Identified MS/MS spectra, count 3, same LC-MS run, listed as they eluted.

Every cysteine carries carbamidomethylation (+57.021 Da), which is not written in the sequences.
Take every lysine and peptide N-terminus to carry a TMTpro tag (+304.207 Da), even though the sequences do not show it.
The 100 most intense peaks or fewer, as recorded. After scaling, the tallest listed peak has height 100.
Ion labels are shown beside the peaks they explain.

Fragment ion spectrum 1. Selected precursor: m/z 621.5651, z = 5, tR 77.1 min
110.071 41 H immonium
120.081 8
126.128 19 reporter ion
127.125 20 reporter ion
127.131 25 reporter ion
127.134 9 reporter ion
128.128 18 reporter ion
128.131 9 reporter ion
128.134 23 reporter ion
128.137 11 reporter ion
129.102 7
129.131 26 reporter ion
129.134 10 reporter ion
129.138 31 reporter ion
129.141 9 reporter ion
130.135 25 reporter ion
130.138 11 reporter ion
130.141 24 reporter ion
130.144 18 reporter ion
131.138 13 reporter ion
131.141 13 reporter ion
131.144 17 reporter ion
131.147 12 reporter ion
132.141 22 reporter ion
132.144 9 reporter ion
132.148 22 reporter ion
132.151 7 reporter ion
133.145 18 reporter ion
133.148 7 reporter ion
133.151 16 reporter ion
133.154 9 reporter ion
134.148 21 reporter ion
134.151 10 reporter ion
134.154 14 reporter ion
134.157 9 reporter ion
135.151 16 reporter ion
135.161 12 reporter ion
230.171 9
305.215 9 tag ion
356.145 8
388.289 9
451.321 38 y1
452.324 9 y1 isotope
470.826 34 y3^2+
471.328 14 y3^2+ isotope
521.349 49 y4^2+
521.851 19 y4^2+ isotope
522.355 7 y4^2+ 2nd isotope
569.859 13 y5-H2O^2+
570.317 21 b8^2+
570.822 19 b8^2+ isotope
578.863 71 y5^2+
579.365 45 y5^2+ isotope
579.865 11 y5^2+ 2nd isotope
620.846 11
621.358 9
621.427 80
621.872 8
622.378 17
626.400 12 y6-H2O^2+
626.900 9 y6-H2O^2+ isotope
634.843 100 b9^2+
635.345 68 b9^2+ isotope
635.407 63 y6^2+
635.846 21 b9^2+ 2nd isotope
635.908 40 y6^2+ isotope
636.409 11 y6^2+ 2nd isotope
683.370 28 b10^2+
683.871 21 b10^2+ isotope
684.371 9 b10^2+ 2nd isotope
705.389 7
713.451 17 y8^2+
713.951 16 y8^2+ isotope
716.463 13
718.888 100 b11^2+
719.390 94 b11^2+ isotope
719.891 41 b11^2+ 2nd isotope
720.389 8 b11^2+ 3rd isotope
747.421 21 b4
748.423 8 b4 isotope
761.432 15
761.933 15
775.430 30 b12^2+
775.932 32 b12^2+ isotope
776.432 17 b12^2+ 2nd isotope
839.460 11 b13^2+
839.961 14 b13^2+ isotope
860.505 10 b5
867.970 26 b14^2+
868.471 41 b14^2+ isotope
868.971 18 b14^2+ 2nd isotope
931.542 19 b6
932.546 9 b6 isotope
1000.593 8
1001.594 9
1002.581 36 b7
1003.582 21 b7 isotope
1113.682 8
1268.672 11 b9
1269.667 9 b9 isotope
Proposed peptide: LEAELAAHEPAIQGVLDTGKK isolated at M+1, almost certain
Monoisotopic mass: 3101.7906 Da
Species: Homo sapiens
Residues whose order the peaks leave open: L1-E4, G19-K20

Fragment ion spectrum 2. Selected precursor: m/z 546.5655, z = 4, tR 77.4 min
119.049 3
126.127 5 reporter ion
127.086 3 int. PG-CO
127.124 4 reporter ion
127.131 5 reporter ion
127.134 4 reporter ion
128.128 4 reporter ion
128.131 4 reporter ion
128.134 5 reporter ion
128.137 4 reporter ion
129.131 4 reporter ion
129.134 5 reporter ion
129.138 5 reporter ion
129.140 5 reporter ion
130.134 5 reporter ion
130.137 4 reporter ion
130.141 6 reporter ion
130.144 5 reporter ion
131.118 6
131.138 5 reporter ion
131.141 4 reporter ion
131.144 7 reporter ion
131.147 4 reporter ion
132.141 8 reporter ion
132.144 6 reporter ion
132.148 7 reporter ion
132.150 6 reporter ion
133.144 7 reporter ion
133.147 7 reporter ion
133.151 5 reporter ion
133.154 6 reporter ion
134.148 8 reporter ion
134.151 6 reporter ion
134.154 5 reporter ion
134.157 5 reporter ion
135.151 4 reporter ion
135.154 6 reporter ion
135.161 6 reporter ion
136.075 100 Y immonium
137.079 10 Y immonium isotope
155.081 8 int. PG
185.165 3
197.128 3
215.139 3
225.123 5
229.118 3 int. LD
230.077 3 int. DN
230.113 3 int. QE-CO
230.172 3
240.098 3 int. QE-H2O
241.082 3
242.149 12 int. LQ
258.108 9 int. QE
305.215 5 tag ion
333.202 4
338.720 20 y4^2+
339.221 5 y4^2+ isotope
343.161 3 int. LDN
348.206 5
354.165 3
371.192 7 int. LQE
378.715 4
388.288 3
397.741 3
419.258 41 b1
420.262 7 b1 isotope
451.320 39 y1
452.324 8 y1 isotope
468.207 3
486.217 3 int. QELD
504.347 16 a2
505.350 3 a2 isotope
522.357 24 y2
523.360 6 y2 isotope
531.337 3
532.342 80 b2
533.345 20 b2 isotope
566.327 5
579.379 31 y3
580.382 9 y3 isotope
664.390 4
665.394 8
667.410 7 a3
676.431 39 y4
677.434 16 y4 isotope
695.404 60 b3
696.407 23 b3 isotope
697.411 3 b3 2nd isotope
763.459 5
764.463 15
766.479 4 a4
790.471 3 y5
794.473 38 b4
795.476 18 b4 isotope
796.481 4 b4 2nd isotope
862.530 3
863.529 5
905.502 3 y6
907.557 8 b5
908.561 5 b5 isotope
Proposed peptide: NIYVLQELDNPGAK isolated at M+1, almost certain
Monoisotopic mass: 2181.2291 Da
Species: Homo sapiens
Residues whose order the peaks leave open: Q6-L8

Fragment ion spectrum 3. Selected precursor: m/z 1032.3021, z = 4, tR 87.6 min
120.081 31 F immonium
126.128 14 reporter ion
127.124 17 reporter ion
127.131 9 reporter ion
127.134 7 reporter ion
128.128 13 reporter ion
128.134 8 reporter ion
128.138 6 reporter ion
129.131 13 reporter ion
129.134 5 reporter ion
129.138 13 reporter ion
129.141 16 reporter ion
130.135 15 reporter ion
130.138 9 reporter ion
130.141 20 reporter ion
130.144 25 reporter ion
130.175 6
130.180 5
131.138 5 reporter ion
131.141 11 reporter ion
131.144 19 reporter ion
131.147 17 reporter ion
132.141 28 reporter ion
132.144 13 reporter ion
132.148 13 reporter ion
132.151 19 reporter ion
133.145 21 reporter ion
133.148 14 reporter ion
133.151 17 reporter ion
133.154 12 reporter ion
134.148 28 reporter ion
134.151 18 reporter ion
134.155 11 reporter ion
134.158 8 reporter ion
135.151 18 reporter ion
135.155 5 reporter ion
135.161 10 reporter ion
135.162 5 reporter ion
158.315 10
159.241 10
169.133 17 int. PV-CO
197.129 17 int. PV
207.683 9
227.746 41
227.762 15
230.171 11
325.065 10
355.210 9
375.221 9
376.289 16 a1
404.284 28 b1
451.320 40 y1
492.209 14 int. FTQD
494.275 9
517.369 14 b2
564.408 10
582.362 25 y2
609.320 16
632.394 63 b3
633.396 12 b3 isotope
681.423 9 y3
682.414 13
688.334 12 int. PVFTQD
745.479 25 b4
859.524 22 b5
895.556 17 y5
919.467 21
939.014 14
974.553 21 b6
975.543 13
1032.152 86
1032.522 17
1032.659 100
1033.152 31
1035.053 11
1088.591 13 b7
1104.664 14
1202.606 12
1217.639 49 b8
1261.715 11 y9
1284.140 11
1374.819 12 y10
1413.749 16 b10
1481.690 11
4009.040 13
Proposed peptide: VLDINDNEPVFTQDVFVGSVEELSAAHTLVMK isolated at M+1, highly likely
Monoisotopic mass: 4124.1637 Da
Species: Homo sapiens
Residues whose order the peaks leave open: P9-V10, F11-E22, S24-H27, T28-L29

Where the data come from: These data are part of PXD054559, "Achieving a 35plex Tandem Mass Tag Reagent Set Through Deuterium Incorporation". The material is from Homo sapiens. The study extends TMTpro isobaric tagging to a 35-plex set by adding deuterium-containing reporter variants, normalising non-deuterated and deuterated channels as separate sub-plexes joined by a bridge channel. The approach was applied to compare protein expression between human cell lines and to a cysteine chemoproteomics experiment for compounds binding Pin1 cysteine-113. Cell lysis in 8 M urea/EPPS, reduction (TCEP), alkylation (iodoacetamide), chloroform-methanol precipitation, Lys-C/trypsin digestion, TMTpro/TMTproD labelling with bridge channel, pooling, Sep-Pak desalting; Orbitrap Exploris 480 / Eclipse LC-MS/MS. Conditions of this sample: material: cells. The protease used was trypsin. The technique used to fragment the peptides was HCD.